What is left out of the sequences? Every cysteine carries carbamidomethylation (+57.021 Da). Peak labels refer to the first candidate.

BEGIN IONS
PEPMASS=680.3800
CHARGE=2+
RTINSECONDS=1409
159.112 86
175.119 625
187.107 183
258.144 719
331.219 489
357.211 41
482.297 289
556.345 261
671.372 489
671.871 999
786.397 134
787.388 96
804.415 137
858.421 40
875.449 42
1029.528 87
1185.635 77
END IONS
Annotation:
175.119,y1 +R
331.219,y2 +R
804.415,y7
875.449,y8 +A
187.107,b2 +SV
258.144,b3 +A
357.211,b4 +V
556.345,b6 +KA
1029.528,b11
1185.635,b12 +R
786.397,y7-H2O
787.388,y7-NH3
858.421,y8-NH3
159.112,a2
671.372,precursor-H2O++
Possible sequences:
1. SVAVKAPGFGDRR: 0.99
Chemical formula: C59H98N20O17 | Calculated monoisotopic mass: 1358.7419 Da | Mass error: +2.6 ppm | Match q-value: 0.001 | Neutral mass: 1358.745 Da

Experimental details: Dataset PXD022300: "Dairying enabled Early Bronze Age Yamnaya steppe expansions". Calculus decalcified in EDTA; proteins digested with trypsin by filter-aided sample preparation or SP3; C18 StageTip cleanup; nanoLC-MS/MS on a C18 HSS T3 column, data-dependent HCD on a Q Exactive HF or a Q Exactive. Sample details: organism: Homo sapiens; material: dental calculus (ancient). The digest was prepared with trypsin. MS instrument: Q Exactive HF.